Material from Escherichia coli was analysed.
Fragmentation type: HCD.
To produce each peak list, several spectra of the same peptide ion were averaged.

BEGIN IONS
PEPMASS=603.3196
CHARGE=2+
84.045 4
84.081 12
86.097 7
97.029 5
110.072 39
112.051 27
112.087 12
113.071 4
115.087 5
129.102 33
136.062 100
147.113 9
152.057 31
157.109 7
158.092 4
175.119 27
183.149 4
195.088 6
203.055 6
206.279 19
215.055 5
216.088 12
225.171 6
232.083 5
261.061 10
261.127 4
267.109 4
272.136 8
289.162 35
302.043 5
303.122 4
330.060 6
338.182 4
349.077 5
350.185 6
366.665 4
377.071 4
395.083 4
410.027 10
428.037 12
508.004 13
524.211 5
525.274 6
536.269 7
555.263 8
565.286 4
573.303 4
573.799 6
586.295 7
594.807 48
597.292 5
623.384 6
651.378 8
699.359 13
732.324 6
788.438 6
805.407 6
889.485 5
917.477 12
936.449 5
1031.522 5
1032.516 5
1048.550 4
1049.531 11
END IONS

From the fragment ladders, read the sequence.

The precursor is at m/z 603.3196, its charge is 2+, and its neutral mass is 1204.625 Da.

The y series goes from the C-terminus, and its starting value is water plus a proton (19.018):
y1 175.119: +156.101 = R
y2 289.162: +114.043 = N
y4 555.263: +266.101 = tentatively E + H, order unknown
y6 805.407: +250.144 = tentatively H + L/I, order unknown
y7 936.449: +131.042 = M
y8 1049.531: +113.082 = L/I
Delta mass, final y ion to intact peptide (MH+): 156.10 = R

b ladder (N-terminus first), start = proton (1.007):
b ion 651.378: +650.371 = a gap, not read here
b ion 788.438: +137.060 = H
b ion 917.477: +129.039 = E
b ion 1031.522: +114.045 = N
Last b ion to MH+ minus water: 156.10 = R

Partial sequence: RLM[gap 250.144]HENR. Any L could be I.

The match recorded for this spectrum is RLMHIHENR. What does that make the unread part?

The gap of 250.144 is HI, calculated 250.143.
Peptide mass: 1204.625 Da (calculated).

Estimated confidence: firm
Assignments: [(175.119, "y1"), (289.162, "y2"), (555.263, "y4"), (805.407, "y6"), (936.449, "y7"), (1049.531, "y8"), (525.274, "y8^2"), (651.378, "b5"), (788.438, "b6"), (917.477, "b7"), (1031.522, "b8"), (157.109, "y1-H2O"), (158.092, "y1-NH3"), (272.136, "y2-NH3"), (623.384, "a5"), (889.485, "a7"), (594.807, "precursor-NH3^2"), (84.045, "imm E-H2O"), (86.097, "imm L/I"), (110.072, "imm H"), (112.087, "imm R-NH3"), (1032.516, "b8+i")]